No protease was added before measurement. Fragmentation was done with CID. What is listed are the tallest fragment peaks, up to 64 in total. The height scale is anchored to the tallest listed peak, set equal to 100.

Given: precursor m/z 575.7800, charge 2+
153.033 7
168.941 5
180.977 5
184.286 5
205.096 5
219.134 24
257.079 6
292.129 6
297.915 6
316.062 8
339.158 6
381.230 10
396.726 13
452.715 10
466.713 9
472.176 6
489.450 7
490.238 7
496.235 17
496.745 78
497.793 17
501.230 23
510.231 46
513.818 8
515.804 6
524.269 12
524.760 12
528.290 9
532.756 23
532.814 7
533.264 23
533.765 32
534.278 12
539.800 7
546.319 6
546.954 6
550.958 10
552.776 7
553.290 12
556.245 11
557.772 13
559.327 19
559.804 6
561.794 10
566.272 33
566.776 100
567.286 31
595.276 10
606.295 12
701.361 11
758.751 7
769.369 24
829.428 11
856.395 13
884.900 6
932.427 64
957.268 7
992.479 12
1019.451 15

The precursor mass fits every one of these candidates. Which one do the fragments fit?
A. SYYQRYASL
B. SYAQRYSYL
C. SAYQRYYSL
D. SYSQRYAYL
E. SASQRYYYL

C, peptide SAYQRYYSL. Matching the b and y ions to the spectrum gives 5 for A, 7 for B, 11 for C, 3 for D and 5 for E.

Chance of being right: 99%
Labelled peaks: y2 219.134 | internal-YQ 292.129 | b7^2+ 466.713 | y7^2+ 496.745 | b8-H2O^2+ 501.230 | b8^2+ 510.231 | parent-H2O^2+ 566.776 | b5 606.295 | y5 701.361 | b6 769.369 | y6 829.428 | b7 932.427 | y7 992.479 | b8 1019.451